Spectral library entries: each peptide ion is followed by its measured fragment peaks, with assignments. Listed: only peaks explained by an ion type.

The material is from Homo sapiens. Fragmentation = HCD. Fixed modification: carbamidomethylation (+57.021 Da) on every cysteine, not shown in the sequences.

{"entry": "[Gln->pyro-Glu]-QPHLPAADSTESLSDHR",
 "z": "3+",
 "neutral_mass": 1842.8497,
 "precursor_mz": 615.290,
 "productMz": [312.179, 714.358, 693.319, 627.327, 514.241, 459.239, 346.152, 431.242, 175.120, 843.411, 983.463, 882.403, 944.458, 407.203, 110.072],
 "relInt": [100, 73, 67, 61, 61, 56, 44, 24, 23, 22, 17, 17, 16, 11, 9],
 "ann": ["y2", "y6", "y13++", "b6", "y4", "b4", "b3", "a4", "y1", "y7", "b10-H2O", "b9-H2O", "y8", "b8++", "imm H"]}
Conf.: 0.90

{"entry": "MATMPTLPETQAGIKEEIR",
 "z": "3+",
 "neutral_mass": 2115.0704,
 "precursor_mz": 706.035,
 "productMz": [685.871, 304.134, 286.123, 1370.734, 841.464, 181.098, 288.205, 844.496, 203.086, 915.532, 175.091, 294.182, 742.411, 199.108, 1144.635, 674.389, 175.120, 227.104, 572.824, 546.291, 1043.582, 328.152, 417.249, 312.194, 676.864, 173.093, 1273.681, 310.143, 171.114, 417.163, 792.938, 276.139, 787.469, 1026.558, 456.213, 527.250, 155.082, 783.934, 637.343],
 "relInt": [100, 73, 73, 70, 49, 41, 39, 30, 28, 25, 24, 22, 20, 20, 18, 17, 13, 13, 13, 11, 11, 8, 8, 8, 8, 7, 7, 7, 6, 6, 6, 4, 3, 3, 3, 3, 3, 3, 2],
 "ann": ["y12++", "b3", "b3-H2O", "y12", "y15++", "int(PT-H2O)", "y2", "y7", "b2", "y8", "a2", "int(PTL-H2O)", "y13++", "int(PT)", "y10", "y5", "y1", "int(PE)", "y10++", "y4", "y9", "int(PET)", "y3", "int(PTL)", "y12-H2O++", "int(AT)", "y11", "int(PET-H2O)", "int(GI)", "b4-H2O", "y14++", "a3", "y6", "y9-NH3", "int(PETQ)", "int(PETQA)", "int(AT-H2O)", "y14-H2O++", "y11++"]}
Conf.: 0.99

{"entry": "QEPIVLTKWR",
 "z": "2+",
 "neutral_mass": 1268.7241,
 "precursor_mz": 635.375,
 "productMz": [1012.639, 626.864, 506.824, 703.431, 802.497, 183.151, 626.367, 240.100, 230.115, 590.349, 258.111, 451.223, 175.120, 211.146, 338.139, 310.215, 241.084, 489.299, 159.093, 915.577, 550.288, 401.755, 361.202, 562.339, 158.094, 458.294],
 "relInt": [100, 66, 56, 50, 42, 36, 35, 30, 26, 24, 19, 14, 14, 13, 13, 11, 10, 10, 10, 9, 9, 5, 4, 3, 3, 2],
 "ann": ["y8", "prec-NH3++", "y8++", "y5", "y6", "int(PI-CO)", "prec-H2O++", "b2-H2O", "a2", "y4", "b2", "b4-NH3", "y1", "int(PI)", "b3-NH3", "int(PIV)", "b2-NH3", "y3", "imm W", "y7", "b5-NH3", "y6++", "y2", "y9-H2O++", "y1-NH3", "y7++"]}
Conf.: 0.99